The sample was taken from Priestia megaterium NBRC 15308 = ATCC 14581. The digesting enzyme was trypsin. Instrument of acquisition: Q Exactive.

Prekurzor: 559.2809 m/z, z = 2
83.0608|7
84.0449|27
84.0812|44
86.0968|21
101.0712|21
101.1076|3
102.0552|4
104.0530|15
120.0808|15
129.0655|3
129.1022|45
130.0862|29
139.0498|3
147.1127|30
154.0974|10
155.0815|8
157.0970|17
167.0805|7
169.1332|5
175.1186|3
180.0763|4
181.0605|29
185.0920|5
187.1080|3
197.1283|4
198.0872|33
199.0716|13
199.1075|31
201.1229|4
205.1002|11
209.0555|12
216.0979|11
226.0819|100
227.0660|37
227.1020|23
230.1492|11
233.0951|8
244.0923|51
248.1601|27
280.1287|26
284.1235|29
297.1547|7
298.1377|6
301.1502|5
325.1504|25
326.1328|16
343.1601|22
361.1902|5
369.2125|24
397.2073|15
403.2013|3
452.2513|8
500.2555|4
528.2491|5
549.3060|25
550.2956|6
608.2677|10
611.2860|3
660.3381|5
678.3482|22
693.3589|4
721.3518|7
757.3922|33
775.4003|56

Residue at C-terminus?
Lysine (K)

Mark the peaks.
y1 147.11
y2 248.16
y5 549.31
y6 678.35
y7 775.40
b2 244.09
b3 343.16
y1-H2O 129.10
y1-NH3 130.09
y2-H2O 230.15
y3-H2O 361.19
y6-H2O 660.34
y7-H2O 757.39
b2-H2O 226.08
b2-NH3 227.07
b3-H2O 325.15
b3-NH3 326.13
b6-H2O 608.27
b7-H2O 721.35
a1 101.07
a2 216.10
internal-VP-CO 169.13
internal-VP 197.13
internal-PE-CO 199.11
internal-MT-CO 205.10
internal-PE 227.10
internal-MT 233.10
internal-PEG 284.12
internal-PEGI 397.21
internal-GIMT 403.20
internal-PEGIM 528.25
immonium E-H2O 84.04
immonium K-NH3 84.08
immonium L/I 86.10
immonium K 101.11
immonium E 102.06
immonium M 104.05

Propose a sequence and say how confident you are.
QDVPEGIMTK (0.99)

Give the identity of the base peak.
m/z 226.0819 represents b2-H2O, namely the first 2 residues (QD), charge 1+ after loss of water.